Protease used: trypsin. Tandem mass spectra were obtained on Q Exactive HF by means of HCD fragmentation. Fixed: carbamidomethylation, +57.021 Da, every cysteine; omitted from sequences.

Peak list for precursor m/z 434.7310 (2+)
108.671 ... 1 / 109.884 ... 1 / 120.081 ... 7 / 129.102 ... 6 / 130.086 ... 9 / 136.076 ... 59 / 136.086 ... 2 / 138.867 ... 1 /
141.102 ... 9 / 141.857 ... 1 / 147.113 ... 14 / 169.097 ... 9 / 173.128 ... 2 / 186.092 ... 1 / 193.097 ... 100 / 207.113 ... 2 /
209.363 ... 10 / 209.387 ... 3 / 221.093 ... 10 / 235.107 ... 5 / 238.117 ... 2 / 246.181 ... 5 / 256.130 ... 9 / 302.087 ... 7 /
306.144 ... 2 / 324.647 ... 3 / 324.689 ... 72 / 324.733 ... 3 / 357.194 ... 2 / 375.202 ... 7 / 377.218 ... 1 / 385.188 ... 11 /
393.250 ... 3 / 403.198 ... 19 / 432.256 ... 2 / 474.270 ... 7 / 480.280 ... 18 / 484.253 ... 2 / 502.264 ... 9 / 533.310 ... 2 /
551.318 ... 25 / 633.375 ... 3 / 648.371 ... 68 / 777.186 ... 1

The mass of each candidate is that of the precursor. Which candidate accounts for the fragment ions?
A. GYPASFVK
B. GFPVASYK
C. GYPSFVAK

The peptide is GYPASFVK (A).

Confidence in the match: confident
What each peak is: 120.081 is imm. F | 129.102 is y1-H2O | 130.086 is y1-NH3 | 136.076 is imm. Y | 141.102 is int(PA-CO) | 147.113 is y1 | 169.097 is int(PA) | 193.097 is a2 | 207.113 is int(SF-CO) | 221.093 is b2 | 235.107 is int(SF) | 238.117 is int(PAS-H2O) | 246.181 is y2 | 256.130 is int(PAS) | 306.144 is int(ASF) | 324.689 is y6²⁺ | 393.250 is y3 | 403.198 is int(PASF) | 480.280 is y4 | 502.264 is int(PASFV) | 533.310 is y5-H2O | 551.318 is y5 | 648.371 is y6